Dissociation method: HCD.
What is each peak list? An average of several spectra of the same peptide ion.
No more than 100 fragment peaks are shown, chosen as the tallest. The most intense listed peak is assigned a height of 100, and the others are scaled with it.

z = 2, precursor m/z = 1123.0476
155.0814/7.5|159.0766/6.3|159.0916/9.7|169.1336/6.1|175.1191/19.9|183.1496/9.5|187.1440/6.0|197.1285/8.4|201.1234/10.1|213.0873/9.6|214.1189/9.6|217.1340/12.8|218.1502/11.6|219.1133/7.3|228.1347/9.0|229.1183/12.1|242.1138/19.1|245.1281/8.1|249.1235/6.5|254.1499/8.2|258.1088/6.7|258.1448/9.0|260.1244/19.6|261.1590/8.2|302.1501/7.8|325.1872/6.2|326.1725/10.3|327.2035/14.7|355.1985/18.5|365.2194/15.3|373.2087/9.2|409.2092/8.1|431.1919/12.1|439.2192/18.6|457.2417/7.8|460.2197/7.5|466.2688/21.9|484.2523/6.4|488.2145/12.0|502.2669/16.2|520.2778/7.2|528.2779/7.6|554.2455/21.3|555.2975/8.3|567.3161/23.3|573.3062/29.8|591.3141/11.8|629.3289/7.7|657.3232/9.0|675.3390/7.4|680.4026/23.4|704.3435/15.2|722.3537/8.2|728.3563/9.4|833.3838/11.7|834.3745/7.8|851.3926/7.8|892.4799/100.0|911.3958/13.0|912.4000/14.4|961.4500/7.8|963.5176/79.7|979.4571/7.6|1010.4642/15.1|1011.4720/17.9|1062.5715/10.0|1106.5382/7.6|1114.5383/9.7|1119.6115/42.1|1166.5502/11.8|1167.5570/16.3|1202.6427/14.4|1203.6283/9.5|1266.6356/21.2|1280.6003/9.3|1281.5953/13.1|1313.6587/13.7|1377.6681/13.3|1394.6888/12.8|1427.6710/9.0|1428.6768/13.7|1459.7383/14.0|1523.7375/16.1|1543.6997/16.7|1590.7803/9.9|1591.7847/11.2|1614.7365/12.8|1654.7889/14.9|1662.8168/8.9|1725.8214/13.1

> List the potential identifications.
TGTLFAMEQM[+15.9949]GVAPDLTTFAK [very high]

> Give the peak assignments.
159.08 is b2, 201.12 is y2-NH3, 213.09 is int PD, 218.15 is y2, 219.11 is int FA, 228.13 is int GVA, 229.12 is int DL, 242.11 is b3-H2O, 249.12 is int TF, 258.11 is int EQ, 260.12 is b3, 261.16 is int LF, 325.19 is int GVAP, 326.17 is int PDL, 355.20 is b4-H2O, 365.22 is y3, 373.21 is b4, 466.27 is y4, 502.27 is b5-H2O, 520.28 is b5, 567.32 is y5, 573.31 is b6-H2O, 591.31 is b6, 675.34 is int PDLTTF, 680.40 is y6, 704.34 is b7-H2O, 722.35 is b7, 833.38 is b8-H2O, 834.37 is b8-H2O isotope, 851.39 is b8, 892.48 is y8, 961.45 is b9-H2O, 963.52 is y9, 979.46 is b9, 1062.57 is y10, 1114.54 is p-NH3 2+, 1119.61 is y11, 1202.64 is y12-CH4SO, 1203.63 is y12-CH4SO isotope, 1266.64 is y12, 1377.67 is y13-NH3, 1394.69 is y13, 1459.74 is y14-CH4SO, 1523.74 is y14, 1590.78 is y15-CH4SO, 1591.78 is y15-CH4SO isotope, 1654.79 is y15, 1725.82 is y16

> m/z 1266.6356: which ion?
The peak at m/z 1266.6356 is the ion y12, which here means the last 12 residues (MGVAPDLTTFAK), charge 1+.